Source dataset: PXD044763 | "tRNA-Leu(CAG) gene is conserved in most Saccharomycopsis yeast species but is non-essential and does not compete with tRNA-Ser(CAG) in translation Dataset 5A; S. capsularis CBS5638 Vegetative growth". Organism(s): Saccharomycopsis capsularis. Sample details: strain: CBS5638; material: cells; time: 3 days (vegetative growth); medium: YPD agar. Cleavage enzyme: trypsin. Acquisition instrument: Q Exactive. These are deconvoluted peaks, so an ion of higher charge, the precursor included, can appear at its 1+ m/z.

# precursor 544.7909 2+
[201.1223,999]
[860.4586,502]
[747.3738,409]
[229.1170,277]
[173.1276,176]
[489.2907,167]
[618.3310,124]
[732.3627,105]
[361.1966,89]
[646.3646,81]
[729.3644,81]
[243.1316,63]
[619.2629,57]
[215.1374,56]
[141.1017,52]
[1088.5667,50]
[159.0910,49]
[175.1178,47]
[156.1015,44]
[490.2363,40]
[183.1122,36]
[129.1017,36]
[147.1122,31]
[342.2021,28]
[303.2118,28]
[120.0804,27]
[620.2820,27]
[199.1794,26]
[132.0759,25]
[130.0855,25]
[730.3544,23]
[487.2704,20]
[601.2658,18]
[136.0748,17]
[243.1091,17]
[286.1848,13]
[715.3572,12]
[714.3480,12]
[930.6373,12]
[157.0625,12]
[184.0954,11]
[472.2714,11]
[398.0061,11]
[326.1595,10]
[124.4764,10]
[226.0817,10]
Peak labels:
  147.1122 y1+ +K
  303.2118 y2+ +R
  489.2907 y3+ +W
  618.3310 y4+ +E
  747.3738 y5+ +E
  860.4586 y6+ +I
  487.2704 y7++ +L
  229.1170 b2+ +DL
  342.2021 b3+ +I
  129.1017 y1-H2O+
  130.0855 y1-NH3+
  286.1848 y2-NH3+
  729.3644 y5-H2O+
  730.3544 y5-NH3+
  201.1223 a2+
  1088.5667 p+
  215.1374 internal IE-CO
  243.1316 internal IE
  601.2658 internal EEWR
  159.0910 imm. W
Candidate: DLIEEWRK, 99%
Calculated mass: 1087.5662 Da; Precursor error: +1.0 ppm; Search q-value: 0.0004; Source protein: Translation elongation factor EF-3 (DASC09_002270, A0AAV5QDZ7); Position in protein: 403-410; Observed mass: 1087.567 Da; Stretches of unproven order: none